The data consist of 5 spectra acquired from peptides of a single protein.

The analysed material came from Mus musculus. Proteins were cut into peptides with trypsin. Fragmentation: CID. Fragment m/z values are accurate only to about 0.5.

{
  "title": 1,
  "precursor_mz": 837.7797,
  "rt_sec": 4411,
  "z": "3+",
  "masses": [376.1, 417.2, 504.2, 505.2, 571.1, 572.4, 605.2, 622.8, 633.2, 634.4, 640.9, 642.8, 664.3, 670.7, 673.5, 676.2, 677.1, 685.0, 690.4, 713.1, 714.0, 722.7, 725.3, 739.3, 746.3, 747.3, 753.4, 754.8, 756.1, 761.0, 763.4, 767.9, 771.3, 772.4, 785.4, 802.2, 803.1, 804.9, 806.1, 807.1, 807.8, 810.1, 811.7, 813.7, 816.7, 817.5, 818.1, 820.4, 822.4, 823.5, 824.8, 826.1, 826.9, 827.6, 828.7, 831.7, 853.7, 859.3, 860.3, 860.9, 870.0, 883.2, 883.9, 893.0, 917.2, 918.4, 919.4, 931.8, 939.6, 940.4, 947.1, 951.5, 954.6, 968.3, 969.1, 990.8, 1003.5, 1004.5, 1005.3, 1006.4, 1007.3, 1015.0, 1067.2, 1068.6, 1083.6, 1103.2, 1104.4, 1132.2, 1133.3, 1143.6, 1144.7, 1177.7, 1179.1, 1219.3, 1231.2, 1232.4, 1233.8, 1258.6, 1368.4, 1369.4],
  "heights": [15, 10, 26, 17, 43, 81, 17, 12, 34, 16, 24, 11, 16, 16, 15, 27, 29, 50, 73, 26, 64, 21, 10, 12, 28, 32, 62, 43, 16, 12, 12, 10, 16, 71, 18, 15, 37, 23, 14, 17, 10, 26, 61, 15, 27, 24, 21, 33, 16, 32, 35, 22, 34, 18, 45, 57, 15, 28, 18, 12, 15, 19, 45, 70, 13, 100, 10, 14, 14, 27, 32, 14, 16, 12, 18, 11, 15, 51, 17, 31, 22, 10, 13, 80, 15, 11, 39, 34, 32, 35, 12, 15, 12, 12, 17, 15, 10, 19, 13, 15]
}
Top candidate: [TMT6plex]-DFLPEGEDVHHFLLEQK[TMT6plex] (confidence 0.98)
What each peak is:
y7++ 572.4
b16++ 1068.6
y9++ 690.4
b11++ 753.4
p-H2O+++ 831.7
b15++ 1004.5
b10++ 685.0
b13++ 883.9
y7 1143.6
b12++ 826.9
b8 1132.2
y3 633.2
y6 1006.4
y4 746.3
y5 859.3
y2 504.2
y8++ 640.9
y6 isotope 1007.3
y5 isotope 860.3
b3 605.2
y1 376.1
b10 1368.4
y7 isotope 1144.7

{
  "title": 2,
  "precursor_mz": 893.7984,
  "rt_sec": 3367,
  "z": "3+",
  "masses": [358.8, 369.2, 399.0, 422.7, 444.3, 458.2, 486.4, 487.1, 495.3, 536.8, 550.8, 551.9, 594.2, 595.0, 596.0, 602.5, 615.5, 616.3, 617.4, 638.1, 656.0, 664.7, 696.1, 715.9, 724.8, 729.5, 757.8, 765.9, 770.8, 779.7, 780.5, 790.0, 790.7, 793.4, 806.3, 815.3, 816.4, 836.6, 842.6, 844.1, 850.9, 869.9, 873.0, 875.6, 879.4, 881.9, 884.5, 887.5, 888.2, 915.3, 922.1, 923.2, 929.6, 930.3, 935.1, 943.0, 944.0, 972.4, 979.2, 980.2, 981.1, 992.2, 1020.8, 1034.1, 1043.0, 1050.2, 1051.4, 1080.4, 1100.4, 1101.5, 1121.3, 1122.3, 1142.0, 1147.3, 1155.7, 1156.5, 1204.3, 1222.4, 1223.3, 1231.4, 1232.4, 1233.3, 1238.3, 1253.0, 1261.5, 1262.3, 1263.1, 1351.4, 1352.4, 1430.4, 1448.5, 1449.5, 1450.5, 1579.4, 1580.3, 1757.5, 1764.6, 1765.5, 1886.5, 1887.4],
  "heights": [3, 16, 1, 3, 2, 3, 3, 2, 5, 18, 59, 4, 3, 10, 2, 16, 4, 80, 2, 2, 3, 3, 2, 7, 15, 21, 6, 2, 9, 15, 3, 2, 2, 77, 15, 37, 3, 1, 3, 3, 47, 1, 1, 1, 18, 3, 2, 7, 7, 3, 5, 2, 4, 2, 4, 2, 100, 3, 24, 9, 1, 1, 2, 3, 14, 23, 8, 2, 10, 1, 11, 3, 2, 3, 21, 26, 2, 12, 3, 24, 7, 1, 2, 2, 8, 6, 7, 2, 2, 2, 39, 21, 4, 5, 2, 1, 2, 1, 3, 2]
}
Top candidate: [TMT6plex]-K[TMT6plex]EQAGQMPETAAGEPTPEPPR (confidence 0.99)
What each peak is:
b14++ 944.0
b7++ 616.3
y7 793.4
b6++ 550.8
b12++ 850.9
y14 1448.5
b11++ 815.3
b18++ 1156.5
y9 979.2
b7 1231.4
y10 1050.2
b9++ 729.5
y14 isotope 1449.5
b13++ 879.4
y3 369.2
b10++ 779.7
y14++ 724.8
b11-H2O++ 806.3
b16++ 1043.0
y12 1222.4
y11 1121.3
b6 1100.4
y5 595.0
y9 isotope 980.2
b10-H2O++ 770.8
y10 isotope 1051.4
b7 isotope 1232.4
y8 922.1
y15 1579.4
b4++ 458.2
b8++ 664.7
b5 972.4
b4 915.3
y12 isotope 1223.3
y11 isotope 1122.3
b3++ 422.7
y13 1351.4
y8 isotope 923.2
y17 1764.6
y15 isotope 1580.3
y5 isotope 596.0
y13 isotope 1352.4
b6 isotope 1101.5
y17 isotope 1765.5

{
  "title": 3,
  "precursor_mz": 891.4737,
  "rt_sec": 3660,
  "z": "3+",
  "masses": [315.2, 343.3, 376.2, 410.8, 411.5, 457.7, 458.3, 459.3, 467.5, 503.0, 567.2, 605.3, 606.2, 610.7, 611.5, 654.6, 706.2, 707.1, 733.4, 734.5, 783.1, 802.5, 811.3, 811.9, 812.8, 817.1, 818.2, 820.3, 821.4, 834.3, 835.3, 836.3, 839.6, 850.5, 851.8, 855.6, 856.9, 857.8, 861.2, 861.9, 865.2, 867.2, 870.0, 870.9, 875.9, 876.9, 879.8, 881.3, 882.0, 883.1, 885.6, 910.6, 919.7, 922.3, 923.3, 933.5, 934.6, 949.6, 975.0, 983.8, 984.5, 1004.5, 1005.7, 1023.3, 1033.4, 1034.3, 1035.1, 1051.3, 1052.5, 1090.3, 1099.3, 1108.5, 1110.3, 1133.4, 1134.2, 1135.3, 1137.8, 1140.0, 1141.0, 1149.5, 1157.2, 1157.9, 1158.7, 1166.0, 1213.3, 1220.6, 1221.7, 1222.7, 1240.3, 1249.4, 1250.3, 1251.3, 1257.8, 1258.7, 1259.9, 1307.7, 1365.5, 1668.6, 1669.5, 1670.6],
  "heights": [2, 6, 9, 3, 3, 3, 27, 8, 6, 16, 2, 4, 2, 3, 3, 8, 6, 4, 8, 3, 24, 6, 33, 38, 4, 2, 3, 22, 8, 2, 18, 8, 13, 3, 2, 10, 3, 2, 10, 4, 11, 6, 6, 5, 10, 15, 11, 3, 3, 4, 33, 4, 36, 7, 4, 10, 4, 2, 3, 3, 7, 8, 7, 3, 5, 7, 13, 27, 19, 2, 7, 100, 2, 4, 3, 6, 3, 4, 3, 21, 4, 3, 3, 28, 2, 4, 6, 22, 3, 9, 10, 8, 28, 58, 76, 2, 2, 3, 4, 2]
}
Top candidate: [TMT6plex]-LDFTESEGPC[Carbamidomethyl]SSEALSK[TMT6plex]K[TMT6plex] (confidence 0.99)
What each peak is:
b8 or y16++ 1108.5
y11++ 811.9
y13++ 919.7
p-H2O+++ 885.6
y17++ 1166.0
b7 1051.3
b2 458.3
y10++ 783.1
y3 820.3
b17++ 1149.5
b7 isotope 1052.5
b5 835.3
y5++ 503.0
b14-H2O++ 861.2
y12++ 875.9
y4 933.5
y1 376.2
y8++ 654.6
b5 isotope 836.3
y5 1004.5
y2 733.4
y3 isotope 821.4
b2 isotope 459.3
b6 922.3
b1 343.3
b4 706.2
b7-H2O 1033.4
y4 isotope 934.6
b3 605.3
b6 isotope 923.3
y7 1220.6
b13 1668.6
a1 315.2
b10 1365.5
y8 1307.7
b3 isotope 606.2

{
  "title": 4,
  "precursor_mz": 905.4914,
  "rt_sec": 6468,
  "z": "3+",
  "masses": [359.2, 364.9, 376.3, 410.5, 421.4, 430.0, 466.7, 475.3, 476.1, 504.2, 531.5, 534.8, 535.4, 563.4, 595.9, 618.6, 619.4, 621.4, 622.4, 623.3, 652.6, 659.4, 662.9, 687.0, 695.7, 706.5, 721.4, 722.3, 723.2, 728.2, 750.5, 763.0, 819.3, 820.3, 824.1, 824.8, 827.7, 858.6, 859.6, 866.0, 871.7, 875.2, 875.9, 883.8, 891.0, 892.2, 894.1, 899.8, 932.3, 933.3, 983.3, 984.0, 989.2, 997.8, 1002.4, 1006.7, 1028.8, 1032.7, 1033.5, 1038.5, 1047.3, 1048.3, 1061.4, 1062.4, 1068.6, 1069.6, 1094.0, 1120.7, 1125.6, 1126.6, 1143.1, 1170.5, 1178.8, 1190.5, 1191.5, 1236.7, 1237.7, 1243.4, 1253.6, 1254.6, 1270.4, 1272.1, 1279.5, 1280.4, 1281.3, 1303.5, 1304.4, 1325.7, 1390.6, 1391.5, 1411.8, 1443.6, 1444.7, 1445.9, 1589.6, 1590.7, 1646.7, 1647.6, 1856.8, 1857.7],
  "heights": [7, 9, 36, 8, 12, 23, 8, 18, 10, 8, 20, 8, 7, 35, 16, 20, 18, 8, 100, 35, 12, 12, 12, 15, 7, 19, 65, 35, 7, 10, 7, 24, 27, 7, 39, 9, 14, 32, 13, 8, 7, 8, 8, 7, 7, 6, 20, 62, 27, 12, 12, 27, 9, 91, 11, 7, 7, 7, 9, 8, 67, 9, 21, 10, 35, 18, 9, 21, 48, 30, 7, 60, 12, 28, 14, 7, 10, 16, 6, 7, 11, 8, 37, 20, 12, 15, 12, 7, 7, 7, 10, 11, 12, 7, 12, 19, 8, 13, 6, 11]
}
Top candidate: [TMT6plex]-EATQC[Carbamidomethyl]IEELSAQGPLHVFVK[TMT6plex] (confidence 0.99)
What each peak is:
y3 622.4
b16++ 997.8
b17++ 1047.3
y4 721.4
p-H2O+++ 899.8
b19++ 1170.5
y8 1125.6
b13++ 824.1
y1 376.3
y4 isotope 722.3
y3 isotope 623.3
y8++ 563.4
y7 1068.6
y5 858.6
y8 isotope 1126.6
b8 1190.5
b6 932.3
b5 819.3
y12++ 763.0
b2 or y5++ 430.0
b18++ 1120.7
b7 1061.4
y11++ 706.5
y7 isotope 1069.6
y2 475.3
b8++ 595.9
b9 1303.5
b10-H2O++ 687.0
b8 isotope 1191.5
y13++ 827.7
y5 isotope 859.6
b12 1589.6
b6 isotope 933.3
y10++ 662.9
y19++ 1178.8
b9 isotope 1304.4
b4 659.4
b11-H2O 1443.6
b7 isotope 1062.4
y11 1411.8
b13 1646.7
y7++ 534.8
y16++ 1028.8
b10 isotope 1391.5
b10++ 695.7
b10 1390.6
y9-NH3 1236.7
b5 isotope 820.3
y18++ 1143.1
b15 1856.8
y9 1253.6

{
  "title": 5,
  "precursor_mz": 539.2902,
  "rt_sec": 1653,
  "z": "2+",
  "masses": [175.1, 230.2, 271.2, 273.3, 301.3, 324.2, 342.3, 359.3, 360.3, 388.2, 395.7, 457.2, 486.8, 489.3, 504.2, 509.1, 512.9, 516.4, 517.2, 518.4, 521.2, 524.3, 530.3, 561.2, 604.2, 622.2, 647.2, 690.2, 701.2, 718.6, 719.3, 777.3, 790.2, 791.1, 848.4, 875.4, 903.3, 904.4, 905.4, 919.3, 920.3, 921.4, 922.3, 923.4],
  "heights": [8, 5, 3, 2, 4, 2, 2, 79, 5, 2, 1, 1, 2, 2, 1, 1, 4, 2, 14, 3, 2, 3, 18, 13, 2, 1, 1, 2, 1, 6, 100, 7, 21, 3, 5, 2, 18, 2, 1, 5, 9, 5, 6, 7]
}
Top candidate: [TMT6plex]-ASESDALR (confidence 0.99)
What each peak is:
b5 719.3
y3 359.3
b6 790.2
p-H2O++ 530.3
b7 903.3
b3 517.2
y5 561.2
y1 175.1
y7 777.3
b1 301.3
b3 isotope 518.4
b6 isotope 791.1
y2-NH3 271.2
b4 604.2
a3 489.3
b7 isotope 904.4

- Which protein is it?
  Eukaryotic translation initiation factor 4 gamma 3 (Eif4g3, Q80XI3).